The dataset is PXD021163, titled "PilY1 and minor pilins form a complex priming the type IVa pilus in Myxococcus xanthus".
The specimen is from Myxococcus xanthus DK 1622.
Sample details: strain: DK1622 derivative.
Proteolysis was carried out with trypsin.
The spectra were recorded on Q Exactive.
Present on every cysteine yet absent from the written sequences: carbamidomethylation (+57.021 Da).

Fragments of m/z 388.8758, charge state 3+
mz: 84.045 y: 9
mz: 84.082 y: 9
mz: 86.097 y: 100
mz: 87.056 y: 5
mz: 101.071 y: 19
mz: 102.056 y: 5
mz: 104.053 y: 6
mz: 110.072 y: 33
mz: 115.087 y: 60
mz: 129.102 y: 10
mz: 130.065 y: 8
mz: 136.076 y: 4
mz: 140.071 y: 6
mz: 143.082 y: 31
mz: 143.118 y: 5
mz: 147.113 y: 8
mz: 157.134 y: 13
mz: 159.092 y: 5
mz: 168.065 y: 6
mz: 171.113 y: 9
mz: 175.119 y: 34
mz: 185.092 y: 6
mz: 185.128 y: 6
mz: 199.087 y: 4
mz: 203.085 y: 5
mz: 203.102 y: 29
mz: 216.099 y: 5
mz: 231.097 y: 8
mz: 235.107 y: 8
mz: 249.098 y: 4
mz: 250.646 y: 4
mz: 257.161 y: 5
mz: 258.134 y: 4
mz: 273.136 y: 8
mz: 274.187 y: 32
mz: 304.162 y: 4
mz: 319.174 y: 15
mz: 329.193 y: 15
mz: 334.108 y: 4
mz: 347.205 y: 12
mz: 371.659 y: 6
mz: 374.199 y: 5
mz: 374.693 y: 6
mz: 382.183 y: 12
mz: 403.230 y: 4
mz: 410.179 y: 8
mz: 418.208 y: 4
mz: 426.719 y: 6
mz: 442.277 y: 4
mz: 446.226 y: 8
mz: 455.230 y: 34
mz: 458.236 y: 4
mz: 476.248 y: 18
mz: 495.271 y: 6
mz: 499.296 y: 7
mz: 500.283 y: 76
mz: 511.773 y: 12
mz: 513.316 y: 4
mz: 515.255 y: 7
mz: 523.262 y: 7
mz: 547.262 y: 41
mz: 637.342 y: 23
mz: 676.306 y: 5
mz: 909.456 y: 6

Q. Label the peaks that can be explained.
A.
y1+ 175.119
y2+ 274.187
y3+ 403.230
y4+ 500.283
y4++ 250.646
y5+ 637.342
y5++ 319.174
y7++ 426.719
y8+ 909.456
y8++ 455.230
y9++ 511.773
b2+ 143.082
y2-NH3+ 257.161
y6-H2O++ 374.199
y6-NH3++ 374.693
y7-NH3++ 418.208
a2+ 115.087
internal-LG-CO 143.118
internal-AL-CO 157.134
internal-LG 171.113
internal-AL 185.128
internal-SQ 216.099
internal-GSQH 410.179
imm E-H2O 84.045
imm L/I 86.097
imm Q 101.071
imm E 102.056
imm H 110.072

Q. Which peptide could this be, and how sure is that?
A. AALGSQHPEVR (prob. 0.99)

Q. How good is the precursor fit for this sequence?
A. The calculated value is m/z 388.8755, and the resulting error is +0.7 ppm.

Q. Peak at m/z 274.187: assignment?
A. m/z 274.187 is labelled y2+, which refers to the last 2 residues (VR), charge 1+.